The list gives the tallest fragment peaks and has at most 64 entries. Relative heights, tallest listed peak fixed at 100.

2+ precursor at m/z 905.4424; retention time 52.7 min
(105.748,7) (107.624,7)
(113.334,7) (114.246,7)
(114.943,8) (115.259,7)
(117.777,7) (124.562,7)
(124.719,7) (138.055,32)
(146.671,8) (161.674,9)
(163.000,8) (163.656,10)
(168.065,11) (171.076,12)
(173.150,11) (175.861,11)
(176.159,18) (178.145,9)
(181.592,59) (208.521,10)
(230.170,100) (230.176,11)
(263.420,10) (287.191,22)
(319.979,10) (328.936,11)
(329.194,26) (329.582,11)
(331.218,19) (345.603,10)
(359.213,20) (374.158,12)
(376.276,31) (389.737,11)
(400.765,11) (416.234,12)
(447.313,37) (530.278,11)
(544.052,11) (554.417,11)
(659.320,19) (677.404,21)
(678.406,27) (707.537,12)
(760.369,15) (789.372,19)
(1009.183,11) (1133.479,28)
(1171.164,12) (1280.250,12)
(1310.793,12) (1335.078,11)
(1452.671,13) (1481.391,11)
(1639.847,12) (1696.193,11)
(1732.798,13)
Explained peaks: 376.276 is y1 +K(tmt); 447.313 is y2 +A; 677.404 is y4 +TE; 359.213 is b1 +(tmt)-E; 416.234 is b2 +G; 530.278 is b4 +GG; 659.320 is b5 +E; 1133.479 is b9; 331.218 is a1; 230.170 is tag ion
Interpretation: (tmt)-EGGGEETEDTEAK(tmt) (99%)
Modified residues: a TMT 6/10/11-plex tag on the N-terminus and a TMT 6/10/11-plex tag on K13; Formula: C68[13C]8H122N16[15N]2O32; Share of listed intensity explained: 32%; Cleavages seen: 7 of 12; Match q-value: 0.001; Order taken from the database: E6-D9, T10-E11

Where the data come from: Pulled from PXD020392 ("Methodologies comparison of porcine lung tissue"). The sample was obtained from Sus scrofa domesticus. Sample conditions: material: lung tissue; tmt mix: control and hydrogen sulfide inhalation lung samples; fraction: fraction 4. The sample was digested using trypsin. The instrument was Orbitrap Fusion Lumos, and the fragmentation method was HCD.